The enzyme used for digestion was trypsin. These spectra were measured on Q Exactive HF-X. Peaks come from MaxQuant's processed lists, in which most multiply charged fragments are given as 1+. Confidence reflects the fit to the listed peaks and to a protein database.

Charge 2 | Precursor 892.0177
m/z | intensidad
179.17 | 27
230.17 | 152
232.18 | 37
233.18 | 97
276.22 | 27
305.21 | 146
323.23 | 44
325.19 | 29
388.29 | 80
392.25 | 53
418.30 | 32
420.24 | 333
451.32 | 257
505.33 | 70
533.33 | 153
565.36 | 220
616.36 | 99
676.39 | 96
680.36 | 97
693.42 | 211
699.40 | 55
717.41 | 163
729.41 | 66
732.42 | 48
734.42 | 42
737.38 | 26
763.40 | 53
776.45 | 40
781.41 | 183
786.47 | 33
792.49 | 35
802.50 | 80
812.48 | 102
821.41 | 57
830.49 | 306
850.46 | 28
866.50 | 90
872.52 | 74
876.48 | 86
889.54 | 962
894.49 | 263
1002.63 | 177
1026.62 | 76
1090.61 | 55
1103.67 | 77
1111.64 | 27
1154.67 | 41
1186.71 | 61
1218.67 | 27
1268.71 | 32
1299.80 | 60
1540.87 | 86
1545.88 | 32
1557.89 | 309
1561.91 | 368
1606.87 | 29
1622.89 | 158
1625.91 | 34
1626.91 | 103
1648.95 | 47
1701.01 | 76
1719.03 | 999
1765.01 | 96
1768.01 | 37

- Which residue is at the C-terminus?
  Lysine, written K.

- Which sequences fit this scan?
  - (tmtpro)-DLM(ox)TLPVQNK(tmtpro): 0.99

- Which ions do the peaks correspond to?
  451.32 → y1 +K(tmtpro)
565.36 → y2 +N
693.42 → y3 +Q
792.49 → y4 +V
889.54 → y5 +P
1002.63 → y6 +L
1103.67 → y7 +T
420.24 → b1 +(tmtpro)-D
533.33 → b2 +L
680.36 → b3 +M(ox)
781.41 → b4 +T
894.49 → b5 +L
1090.61 → b7 +PV
1218.67 → b8 +Q
676.39 → y3-17
872.52 → y5-17
1186.71 → y8-64
1299.80 → y9-64
616.36 → b3-64
717.41 → b4-64
763.40 → b4-18
830.49 → b5-64
876.48 → b5-18
1026.62 → b7-64
1154.67 → b8-64
1268.71 → b9-64
392.25 → a1
505.33 → a2
866.50 → a5
325.19 → internal PVQ
305.21 → cleaved tag

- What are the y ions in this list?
  y1, y2, y3, y4, y5, y6 and y7.

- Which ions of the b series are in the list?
  b1, b2, b3, b4, b5, b7 and b8.